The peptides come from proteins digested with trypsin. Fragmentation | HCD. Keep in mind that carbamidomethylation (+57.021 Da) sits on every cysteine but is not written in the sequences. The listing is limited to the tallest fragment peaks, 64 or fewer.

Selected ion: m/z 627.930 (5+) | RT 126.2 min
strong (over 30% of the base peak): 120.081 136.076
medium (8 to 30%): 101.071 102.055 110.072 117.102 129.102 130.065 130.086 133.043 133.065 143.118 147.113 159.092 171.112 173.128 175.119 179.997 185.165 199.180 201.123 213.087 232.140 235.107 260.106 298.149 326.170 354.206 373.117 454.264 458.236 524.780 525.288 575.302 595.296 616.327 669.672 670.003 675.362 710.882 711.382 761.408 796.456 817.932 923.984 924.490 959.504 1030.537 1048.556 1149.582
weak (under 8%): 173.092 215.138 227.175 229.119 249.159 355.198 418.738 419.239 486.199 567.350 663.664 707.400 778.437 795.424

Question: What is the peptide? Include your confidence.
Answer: APGSLVISAYAVCPDITATVTPDLKHPEGR
P(correct): 99%

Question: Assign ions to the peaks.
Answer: 102.06 (imm(E)) | 110.07 (imm(H)) | 133.04 (imm(C(cam))) | 136.08 (imm(Y)) | 143.12 (internal-AV-CO) | 171.11 (internal-AV) | 173.09 (internal-TA) | 173.13 (internal-SL-CO) | 175.12 (y1) | 201.12 (internal-SL) | 213.09 (internal-PD) | 215.14 (internal-IT) | 229.12 (internal-DI) | 232.14 (y2) | 235.11 (internal-AY) | 260.11 (internal-VC) | 298.15 (y5++) | 326.17 (internal-PDI) | 355.20 (internal-PGSL) | 373.12 (internal-CPD) | 418.74 (y7++) | 419.24 (y7++ 13C) | 454.26 (internal-PDLK) | 458.24 (y4) | 486.20 (internal-CPDI) | 524.78 (y9++) | 567.35 (internal-PGSLVI) | 575.30 (y10++) | 595.30 (y5) | 616.33 (y17+++) | 669.67 (y18+++) | 670.00 (y18+++ 13C) | 675.36 (y12++) | 707.40 (b8-H2O) | 710.88 (y13++) | 711.38 (y13++ 13C) | 761.41 (y14++) | 778.44 (b9-H2O) | 796.46 (b9) | 817.93 (y15++) | 923.98 (y17++) | 924.49 (y17++ 13C) | 959.50 (b10) | 1030.54 (b11) | 1048.56 (y9) | 1149.58 (y10)